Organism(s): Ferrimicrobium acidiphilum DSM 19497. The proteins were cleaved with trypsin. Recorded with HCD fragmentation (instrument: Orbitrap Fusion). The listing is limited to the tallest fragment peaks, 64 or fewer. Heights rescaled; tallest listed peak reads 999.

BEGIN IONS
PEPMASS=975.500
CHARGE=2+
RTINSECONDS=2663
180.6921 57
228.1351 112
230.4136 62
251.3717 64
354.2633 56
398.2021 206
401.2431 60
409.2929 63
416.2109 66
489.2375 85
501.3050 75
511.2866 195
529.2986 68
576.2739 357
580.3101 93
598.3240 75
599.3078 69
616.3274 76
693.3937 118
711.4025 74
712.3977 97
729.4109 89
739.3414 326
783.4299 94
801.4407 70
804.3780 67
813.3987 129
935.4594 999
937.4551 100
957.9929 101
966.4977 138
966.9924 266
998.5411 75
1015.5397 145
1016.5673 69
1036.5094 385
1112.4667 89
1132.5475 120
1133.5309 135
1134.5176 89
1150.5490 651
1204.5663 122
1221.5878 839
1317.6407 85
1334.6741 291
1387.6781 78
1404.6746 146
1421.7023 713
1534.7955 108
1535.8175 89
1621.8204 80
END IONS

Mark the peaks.
489.2375 y4, 576.2739 y5, 739.3414 y6, 935.4594 y8, 1036.5094 y9, 1150.5490 y10, 1221.5878 y11, 1334.6741 y12, 1421.7023 y13, 1534.7955 y14, 1621.8204 y15, 228.1351 b2, 416.2109 b4, 529.2986 b5, 616.3274 b6, 729.4109 b7, 1015.5397 b10, 1132.5475 y10-H2O, 1133.5309 y10-NH3, 1204.5663 y11-NH3, 1317.6407 y12-NH3, 1404.6746 y13-NH3, 398.2021 b4-H2O, 511.2866 b5-H2O, 598.3240 b6-H2O, 599.3078 b6-NH3, 711.4025 b7-H2O, 712.3977 b7-NH3, 783.4299 b8-NH3, 501.3050 a5, 966.4977 precursor-H2O++, 966.9924 precursor-NH3++, 401.2431 internal SLSL

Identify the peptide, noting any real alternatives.
LNTSLSLANTPVYSNNNK (very high, 99%)

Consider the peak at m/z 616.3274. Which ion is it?
The m/z 616.3274 peak is b6, meaning the first 6 residues (LNTSLS), charge 1+.

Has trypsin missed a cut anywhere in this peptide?
Missed cleavages: none.